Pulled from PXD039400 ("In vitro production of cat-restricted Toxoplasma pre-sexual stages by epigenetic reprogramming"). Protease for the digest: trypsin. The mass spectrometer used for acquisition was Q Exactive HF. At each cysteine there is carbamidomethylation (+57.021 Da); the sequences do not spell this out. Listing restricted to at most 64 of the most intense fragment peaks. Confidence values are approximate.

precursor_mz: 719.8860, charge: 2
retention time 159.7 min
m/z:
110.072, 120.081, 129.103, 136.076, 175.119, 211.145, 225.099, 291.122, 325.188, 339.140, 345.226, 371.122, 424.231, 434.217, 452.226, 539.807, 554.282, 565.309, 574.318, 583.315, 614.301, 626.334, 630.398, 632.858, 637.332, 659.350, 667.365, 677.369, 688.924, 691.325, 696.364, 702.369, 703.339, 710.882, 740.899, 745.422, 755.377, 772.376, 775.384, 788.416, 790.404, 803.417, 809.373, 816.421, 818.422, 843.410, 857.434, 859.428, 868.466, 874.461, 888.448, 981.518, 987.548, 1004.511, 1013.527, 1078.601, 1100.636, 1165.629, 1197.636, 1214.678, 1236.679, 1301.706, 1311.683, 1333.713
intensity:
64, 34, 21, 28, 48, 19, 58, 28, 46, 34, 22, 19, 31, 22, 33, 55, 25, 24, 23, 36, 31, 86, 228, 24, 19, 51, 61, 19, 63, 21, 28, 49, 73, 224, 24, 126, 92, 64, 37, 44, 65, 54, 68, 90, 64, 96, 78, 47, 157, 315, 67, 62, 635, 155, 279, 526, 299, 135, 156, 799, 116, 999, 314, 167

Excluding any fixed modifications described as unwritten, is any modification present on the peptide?
Negative.

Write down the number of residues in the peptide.
The peptide has 12 residues.

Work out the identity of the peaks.
175.119 y1
630.398 y5
745.422 y6
874.461 y7
987.548 y8
1100.636 y9
1214.678 y10
1301.706 y11
225.099 b2
339.140 b3
452.226 b4
565.309 b5
809.373 b7
857.434 y7-NH3
434.217 b4-H2O
424.231 a4
710.882 precursor-H2O^2
110.072 H immonium

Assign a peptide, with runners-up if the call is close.
HSNILEDLQTLR (confident, 99%)